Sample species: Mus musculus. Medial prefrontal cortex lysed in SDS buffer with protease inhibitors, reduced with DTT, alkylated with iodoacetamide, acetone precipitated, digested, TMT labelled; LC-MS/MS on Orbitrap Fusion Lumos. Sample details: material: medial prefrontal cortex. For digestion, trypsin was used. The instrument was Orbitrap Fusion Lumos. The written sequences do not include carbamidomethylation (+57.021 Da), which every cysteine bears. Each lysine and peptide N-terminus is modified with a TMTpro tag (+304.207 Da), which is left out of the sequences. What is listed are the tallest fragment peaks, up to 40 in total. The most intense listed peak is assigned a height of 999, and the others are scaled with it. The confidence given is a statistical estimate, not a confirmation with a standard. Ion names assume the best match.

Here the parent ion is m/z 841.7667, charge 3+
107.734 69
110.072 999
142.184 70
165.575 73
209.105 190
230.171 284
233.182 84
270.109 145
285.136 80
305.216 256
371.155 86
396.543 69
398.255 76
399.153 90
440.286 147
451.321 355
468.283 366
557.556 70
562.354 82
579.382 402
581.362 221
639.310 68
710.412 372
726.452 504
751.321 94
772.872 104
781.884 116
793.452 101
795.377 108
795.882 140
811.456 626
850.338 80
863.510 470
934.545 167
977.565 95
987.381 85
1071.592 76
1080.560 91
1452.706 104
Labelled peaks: 451.32 (y1), 579.38 (y2), 726.45 (y3), 863.51 (y4), 934.55 (y5), 1071.59 (y6), 468.28 (b1), 581.36 (b2), 710.41 (b3), 811.46 (b4), 1080.56 (b7), 1452.71 (b10), 795.38 (b11(2+)), 562.35 (y2-NH3), 793.45 (b4-H2O), 440.29 (a1), 209.11 (internal-HA), 270.11 (internal-PGD), 285.14 (internal-HF), 371.16 (internal-TPGD), 399.15 (internal-PGDE), 110.07 (imm(H)), 305.22 (whole tag), 795.88 (b11(2+) M+1)
Leading candidate: YLETPGDENEHAHFQK
P(correct): 0.99
Competing matches: none
Modified residues: only the fixed ones; Molecular formula: C100[13C]14H169N25[15N]4O35; Error: +3.8 ppm; Matched intensity: 81%; Backbone bonds with an ion: 11 of 15; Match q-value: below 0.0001; From protein: Amyloid-beta precursor protein (App, P12023); Taxon: Mus musculus; Order not fixed by the main ion series: P5-D7, E8-E10